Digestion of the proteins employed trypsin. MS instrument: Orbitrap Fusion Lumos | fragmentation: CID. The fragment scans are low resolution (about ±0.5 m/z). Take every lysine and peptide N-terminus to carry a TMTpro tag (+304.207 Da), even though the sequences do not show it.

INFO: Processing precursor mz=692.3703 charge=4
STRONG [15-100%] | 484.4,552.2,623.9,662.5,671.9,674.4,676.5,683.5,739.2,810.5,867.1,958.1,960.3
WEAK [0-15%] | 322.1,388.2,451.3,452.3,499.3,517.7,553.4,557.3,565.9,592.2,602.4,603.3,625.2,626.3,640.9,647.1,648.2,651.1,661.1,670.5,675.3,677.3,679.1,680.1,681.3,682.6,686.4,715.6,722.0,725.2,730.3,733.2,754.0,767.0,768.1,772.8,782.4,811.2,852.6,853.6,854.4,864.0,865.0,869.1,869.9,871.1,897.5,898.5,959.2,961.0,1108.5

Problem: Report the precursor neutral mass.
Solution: Result 2765.452 Da; calc: (m/z − 1.00728) × 4.

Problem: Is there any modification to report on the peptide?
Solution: Yes. Modification entry: oxidation on M8.

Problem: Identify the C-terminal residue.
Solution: K = lysine.

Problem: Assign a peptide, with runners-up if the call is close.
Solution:
  ERVEAVNM[Oxidation]AEGIIHDTETK 99%

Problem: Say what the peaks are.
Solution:
mz,ion
451.3,y1
552.2,y2
681.3,y3
782.4,y4
897.5,y5
517.7,y6^2
754.0,b11^2
810.5,b12^2
867.1,b13^2
662.5,b15^3
1108.5,b17^2
739.2,b17^3
452.3,y1 M+1
553.4,y2 M+1
898.5,y5 M+1